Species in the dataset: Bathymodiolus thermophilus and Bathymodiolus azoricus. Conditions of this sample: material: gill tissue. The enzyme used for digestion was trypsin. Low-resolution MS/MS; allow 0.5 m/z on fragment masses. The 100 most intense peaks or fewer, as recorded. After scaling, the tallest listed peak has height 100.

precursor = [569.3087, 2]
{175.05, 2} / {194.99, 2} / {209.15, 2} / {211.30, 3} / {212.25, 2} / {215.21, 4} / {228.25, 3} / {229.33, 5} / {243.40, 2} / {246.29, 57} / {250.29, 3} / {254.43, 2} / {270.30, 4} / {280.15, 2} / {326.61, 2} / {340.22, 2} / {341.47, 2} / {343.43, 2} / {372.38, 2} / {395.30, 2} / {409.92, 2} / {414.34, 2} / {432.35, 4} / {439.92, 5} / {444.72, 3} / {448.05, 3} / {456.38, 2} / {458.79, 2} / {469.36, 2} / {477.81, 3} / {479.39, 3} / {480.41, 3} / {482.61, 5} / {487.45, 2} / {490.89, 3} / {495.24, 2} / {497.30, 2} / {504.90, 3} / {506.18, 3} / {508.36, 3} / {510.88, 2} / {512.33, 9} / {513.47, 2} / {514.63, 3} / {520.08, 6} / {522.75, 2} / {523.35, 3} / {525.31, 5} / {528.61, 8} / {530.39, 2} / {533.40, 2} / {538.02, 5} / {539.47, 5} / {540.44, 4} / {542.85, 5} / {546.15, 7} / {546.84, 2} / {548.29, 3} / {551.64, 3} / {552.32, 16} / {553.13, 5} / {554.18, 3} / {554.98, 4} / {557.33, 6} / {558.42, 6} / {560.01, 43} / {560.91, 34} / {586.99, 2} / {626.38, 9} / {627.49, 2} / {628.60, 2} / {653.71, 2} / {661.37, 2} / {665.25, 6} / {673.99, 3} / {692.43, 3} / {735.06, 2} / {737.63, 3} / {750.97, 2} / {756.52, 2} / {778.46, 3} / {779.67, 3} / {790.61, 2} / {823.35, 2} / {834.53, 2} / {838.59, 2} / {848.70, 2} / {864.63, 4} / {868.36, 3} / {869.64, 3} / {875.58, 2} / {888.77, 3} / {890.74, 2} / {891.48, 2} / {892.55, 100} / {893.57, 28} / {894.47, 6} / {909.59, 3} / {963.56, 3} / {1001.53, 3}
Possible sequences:
1. LRLEGHADAR (0.80)
2. something else (0.20)
Neutral mass: 1136.603 Da
Ion assignments: y2-18 228.25; y2 246.29; b2 270.30; y4-18 414.34; y4 432.35; b4 512.33; b4 M+1 513.47; y5-17 or b5-17 552.32; prec-18(2+) 560.01; y6 626.38; y6 M+1 627.49; b8-17 875.58; b8 892.55; b8 M+1 893.57; b9 963.56